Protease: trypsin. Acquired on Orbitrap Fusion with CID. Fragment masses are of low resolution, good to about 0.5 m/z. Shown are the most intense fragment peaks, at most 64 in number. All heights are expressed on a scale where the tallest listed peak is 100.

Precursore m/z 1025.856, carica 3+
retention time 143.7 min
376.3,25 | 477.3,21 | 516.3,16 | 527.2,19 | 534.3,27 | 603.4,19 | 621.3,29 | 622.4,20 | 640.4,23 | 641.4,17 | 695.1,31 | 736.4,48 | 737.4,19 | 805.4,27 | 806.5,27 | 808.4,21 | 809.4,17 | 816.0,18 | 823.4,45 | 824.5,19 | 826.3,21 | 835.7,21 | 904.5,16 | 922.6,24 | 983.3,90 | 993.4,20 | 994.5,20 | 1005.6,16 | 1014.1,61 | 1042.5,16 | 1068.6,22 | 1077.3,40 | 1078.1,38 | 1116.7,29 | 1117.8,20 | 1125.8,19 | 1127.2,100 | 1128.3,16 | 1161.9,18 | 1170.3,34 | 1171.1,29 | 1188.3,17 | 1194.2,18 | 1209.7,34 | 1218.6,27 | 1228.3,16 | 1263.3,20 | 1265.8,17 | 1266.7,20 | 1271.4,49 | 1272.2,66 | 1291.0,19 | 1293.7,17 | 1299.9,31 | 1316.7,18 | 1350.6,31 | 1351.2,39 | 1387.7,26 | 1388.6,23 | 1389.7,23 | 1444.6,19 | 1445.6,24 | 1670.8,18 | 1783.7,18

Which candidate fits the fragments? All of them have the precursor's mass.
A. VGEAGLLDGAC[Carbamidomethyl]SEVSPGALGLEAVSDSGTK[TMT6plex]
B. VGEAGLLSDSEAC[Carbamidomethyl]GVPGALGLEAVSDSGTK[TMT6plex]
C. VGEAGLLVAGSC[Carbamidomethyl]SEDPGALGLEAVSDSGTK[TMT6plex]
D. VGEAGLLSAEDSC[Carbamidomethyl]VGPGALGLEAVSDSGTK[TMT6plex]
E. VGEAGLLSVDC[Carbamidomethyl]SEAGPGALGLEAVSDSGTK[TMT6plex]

Choice E, VGEAGLLSVDC[Carbamidomethyl]SEAGPGALGLEAVSDSGTK[TMT6plex]. The b and y ions that match come to 15 for A, 16 for B, 15 for C, 17 for D and 19 for E.

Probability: 90%
Peaks accounted for: 376.3: y1 | 477.3: y2 | 516.3: y3-H2O | 527.2: b6 | 534.3: y3 | 603.4: y4-H2O | 621.3: y4 | 640.4: b7 | 736.4: y5 | 737.4: y5 M+1 | 805.4: y6-H2O | 808.4: b9-H2O | 816.0: y15^2 | 823.4: y6 | 824.5: y6 M+1 | 826.3: b9 | 835.7: y16-H2O^2 or b18^2 | 904.5: y7-H2O | 922.6: y7 | 1077.3: b23^2 | 1116.7: y21-H2O^2 | 1125.8: y21^2 | 1127.2: b24^2 | 1170.3: b25^2 | 1209.7: y23-H2O^2 | 1218.6: y23^2 or y10-NH3 | 1228.3: b26^2 | 1271.4: b27^2 | 1299.9: b28^2 | 1350.6: b29^2 | 1387.7: y12-H2O or y27-NH3^2 | 1445.6: b15 | 1670.8: b18 | 1783.7: b19